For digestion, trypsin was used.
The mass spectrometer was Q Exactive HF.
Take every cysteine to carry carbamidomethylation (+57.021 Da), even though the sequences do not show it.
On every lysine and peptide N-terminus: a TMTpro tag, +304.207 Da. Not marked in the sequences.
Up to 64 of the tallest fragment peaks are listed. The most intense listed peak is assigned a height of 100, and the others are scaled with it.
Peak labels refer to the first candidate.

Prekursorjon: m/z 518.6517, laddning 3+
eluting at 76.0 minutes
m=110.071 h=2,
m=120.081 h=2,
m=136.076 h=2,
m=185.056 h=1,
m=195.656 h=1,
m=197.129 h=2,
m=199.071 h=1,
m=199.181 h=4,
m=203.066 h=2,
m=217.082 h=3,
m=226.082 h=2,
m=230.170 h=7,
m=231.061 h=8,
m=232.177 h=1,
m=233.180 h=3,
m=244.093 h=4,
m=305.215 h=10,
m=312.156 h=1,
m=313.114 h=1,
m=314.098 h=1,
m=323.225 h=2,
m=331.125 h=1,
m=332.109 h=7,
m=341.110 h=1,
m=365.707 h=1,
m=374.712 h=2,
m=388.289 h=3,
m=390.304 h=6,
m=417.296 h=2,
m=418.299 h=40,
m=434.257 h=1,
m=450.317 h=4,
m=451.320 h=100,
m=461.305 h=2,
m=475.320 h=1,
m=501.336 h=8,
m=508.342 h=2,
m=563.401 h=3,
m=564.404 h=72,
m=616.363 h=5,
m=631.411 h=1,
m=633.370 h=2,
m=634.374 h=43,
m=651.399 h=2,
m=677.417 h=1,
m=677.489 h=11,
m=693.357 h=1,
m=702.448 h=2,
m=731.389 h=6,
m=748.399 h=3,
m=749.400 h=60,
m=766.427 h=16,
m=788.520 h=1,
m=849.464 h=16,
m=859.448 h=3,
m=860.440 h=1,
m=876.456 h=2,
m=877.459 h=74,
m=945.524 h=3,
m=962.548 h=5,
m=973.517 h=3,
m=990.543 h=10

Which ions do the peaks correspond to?
451.320 [y1+ +K], 564.404 [y2+ +I], 677.489 [y3+ +L], 418.299 [b1+ +L], 634.374 [b3+ +TD], 749.400 [b4+ +D], 877.459 [b5+ +Q], 990.543 [b6+ +L], 788.520 [y4-NH3+], 501.336 [b2-H2O+], 616.363 [b3-H2O+], 731.389 [b4-H2O+], 859.448 [b5-H2O+], 860.440 [b5-NH3+], 973.517 [b6-NH3+], 390.304 [a1+], 849.464 [a5+], 962.548 [a6+], 199.071 [int TD-H2O], 203.066 [int DD-CO], 217.082 [int TD], 231.061 [int DD], 244.093 [int DQ], 314.098 [int TDD-H2O], 332.109 [int TDD], 305.215 [whole tag]

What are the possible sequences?
LTDDQLIK
Posterior probability: 99%
Also possible: none found

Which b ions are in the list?
b1, b3, b4, b5 and b6.

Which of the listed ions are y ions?
y1, y2 and y3.

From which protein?
Endoplasmic reticulum lectin (Erlec1, A6JQD3), residues 328 to 335; number of other genes with the same peptide: 1.

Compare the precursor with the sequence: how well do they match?
The m/z calculates to 518.6513, so the error is +0.7 ppm.